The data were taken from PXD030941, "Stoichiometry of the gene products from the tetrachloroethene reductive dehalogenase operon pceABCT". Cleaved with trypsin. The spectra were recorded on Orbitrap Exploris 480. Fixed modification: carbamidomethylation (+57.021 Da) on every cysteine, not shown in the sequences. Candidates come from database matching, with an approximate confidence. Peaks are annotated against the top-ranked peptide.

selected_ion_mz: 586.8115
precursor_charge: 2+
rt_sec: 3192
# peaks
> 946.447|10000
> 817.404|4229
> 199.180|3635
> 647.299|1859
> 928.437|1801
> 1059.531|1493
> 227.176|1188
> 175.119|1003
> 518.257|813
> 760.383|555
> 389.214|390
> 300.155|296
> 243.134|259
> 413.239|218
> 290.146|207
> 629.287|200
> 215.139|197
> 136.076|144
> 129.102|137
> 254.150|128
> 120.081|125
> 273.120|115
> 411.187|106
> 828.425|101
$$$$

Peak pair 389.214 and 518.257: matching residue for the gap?
It works out to 129.043, which fits glutamate (E) (residue mass 129.043).

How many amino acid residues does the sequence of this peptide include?
10 residues in total.

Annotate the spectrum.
{"y(1)": 175.119, "y(2)": 290.146, "y(3)": 389.214, "y(4)": 518.257, "y(5)": 647.299, "y(6)": 760.383, "y(7)": 817.404, "y(8)": 946.447, "y(9)": 1059.531, "b(2)": 227.176, "b(4)": 413.239, "y(2)-NH3": 273.120, "y(5)-H2O": 629.287, "y(8)-H2O": 928.437, "a(2)": 199.180, "int. IE-CO": 215.139, "int. IE": 243.134, "int. IEG": 300.155}

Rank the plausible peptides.
IIEGIEEVDR
Probability: 99%

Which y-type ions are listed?
y1, y2, y3, y4, y5, y6, y7, y8 and y9.

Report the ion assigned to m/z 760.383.
At m/z 760.383 the ion is y(6), which denotes the last 6 residues (IEEVDR), charge 1+.